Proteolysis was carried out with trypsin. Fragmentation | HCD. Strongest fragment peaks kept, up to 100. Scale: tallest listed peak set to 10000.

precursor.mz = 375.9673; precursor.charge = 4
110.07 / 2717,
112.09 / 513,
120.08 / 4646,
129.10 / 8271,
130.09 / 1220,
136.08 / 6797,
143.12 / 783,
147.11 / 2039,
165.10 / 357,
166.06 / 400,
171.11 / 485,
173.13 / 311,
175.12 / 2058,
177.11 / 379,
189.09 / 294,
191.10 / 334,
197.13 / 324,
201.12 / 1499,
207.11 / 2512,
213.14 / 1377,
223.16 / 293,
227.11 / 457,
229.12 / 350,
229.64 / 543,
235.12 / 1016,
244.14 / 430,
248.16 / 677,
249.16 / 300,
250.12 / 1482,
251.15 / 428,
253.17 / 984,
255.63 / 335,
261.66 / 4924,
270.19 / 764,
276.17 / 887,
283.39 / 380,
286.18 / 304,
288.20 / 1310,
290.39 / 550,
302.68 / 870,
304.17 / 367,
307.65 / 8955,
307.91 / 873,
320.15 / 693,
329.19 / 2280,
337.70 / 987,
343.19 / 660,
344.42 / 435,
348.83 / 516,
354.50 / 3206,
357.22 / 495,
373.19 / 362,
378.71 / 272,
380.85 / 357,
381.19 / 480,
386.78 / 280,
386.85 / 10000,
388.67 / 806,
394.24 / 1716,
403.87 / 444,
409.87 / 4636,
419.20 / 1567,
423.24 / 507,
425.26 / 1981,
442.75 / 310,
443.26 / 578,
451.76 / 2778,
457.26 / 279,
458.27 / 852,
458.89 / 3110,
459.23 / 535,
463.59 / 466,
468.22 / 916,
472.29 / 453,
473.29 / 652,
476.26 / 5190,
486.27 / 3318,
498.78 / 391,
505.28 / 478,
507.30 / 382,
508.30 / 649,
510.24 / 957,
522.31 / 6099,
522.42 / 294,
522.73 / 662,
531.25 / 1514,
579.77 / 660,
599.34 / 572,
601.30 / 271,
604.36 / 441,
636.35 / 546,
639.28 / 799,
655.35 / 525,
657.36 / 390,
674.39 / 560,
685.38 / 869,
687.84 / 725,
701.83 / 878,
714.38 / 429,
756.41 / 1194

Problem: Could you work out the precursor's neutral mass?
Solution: Neutral mass: 1499.840 Da; formula: (m/z − 1.00728) × 4.

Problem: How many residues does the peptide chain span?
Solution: The peptide is 13 residues long.

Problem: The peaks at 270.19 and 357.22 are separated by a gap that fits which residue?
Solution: Between the peaks lies a gap of 87.03, matching serine (S), for which the residue mass is 87.03.

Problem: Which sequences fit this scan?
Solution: LRSELDIVRGNTK
Certainty: confident, 99%

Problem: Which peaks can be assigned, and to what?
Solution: y1-H2O at 129.10, b4 at 486.27, y8 2+ at 451.76, y1 at 147.11, y7 2+ at 394.24, y1-NH3 at 130.09, y6 2+ at 337.70, b2-NH3 at 253.17, y12-H2O 2+ at 685.38, a4 at 458.27, b2 at 270.19, y2 at 248.16, y9 2+ at 508.30, y6 at 674.39, immonium R-NH3 at 112.09, b3 at 357.22, b6 at 714.38, y6-NH3 at 657.36, y8-H2O 2+ at 442.75

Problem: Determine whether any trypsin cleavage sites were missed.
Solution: Number missed: 2, directly after R2 and R9.

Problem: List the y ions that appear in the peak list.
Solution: y1, y2, y6, y7, y8 and y9.